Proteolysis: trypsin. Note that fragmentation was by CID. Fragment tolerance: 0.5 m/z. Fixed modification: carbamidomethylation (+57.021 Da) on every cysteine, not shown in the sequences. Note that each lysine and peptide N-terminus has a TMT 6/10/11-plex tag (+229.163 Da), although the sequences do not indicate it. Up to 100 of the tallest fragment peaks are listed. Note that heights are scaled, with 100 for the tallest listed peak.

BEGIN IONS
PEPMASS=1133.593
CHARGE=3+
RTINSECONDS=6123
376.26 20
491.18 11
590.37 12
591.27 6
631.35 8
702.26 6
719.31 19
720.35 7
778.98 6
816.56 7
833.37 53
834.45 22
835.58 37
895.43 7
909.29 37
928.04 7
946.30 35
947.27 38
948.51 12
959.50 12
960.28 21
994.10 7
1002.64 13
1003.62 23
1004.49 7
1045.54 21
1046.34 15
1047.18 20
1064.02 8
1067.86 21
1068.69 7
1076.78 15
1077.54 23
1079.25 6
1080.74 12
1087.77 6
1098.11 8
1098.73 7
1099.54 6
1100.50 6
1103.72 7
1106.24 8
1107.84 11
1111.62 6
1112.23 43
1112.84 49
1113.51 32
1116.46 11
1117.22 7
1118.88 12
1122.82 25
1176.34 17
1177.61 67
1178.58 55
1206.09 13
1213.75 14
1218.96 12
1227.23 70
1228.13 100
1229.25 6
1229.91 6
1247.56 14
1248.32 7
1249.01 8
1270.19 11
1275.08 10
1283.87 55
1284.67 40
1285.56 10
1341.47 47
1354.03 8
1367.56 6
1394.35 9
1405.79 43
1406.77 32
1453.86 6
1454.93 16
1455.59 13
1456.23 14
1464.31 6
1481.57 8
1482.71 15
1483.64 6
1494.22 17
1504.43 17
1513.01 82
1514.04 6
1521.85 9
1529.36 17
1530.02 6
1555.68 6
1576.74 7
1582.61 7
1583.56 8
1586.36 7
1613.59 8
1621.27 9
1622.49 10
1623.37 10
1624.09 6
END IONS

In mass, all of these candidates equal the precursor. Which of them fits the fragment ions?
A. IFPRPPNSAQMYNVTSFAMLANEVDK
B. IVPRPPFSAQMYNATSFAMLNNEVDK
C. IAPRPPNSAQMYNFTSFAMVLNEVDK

IAPRPPNSAQMYNFTSFAMVLNEVDK, choice C. Matched b and y ion counts: 11 for A, 12 for B and 25 for C.

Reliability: confident, 99%
Peak identities: b20(2+) at 1227.23 | b19(2+) at 1177.61 | b21(2+) at 1283.87 | y5 at 833.37 | b18(2+) at 1112.23 | b14(2+) at 909.29 | b13(2+) at 835.58 | y6 at 946.30 | y5 iso1 at 834.45 | y7 at 1045.54 | y1 at 376.26 | y4 at 719.31 | y8 at 1176.34 | b24(2+) at 1454.93 | b17(2+) at 1076.78 | y7 iso1 at 1046.34 | y9 at 1247.56 | b15(2+) at 959.50 | y3 at 590.37 | y2 at 491.18 | b10(2+) at 631.35 | y12 iso1 at 1583.56 | y11 at 1481.57 | b16-H2O(2+) at 994.10 | y12 at 1582.61 | y4 iso1 at 720.35 | y3 iso1 at 591.27 | b12 at 1555.68 | y4-NH3 at 702.26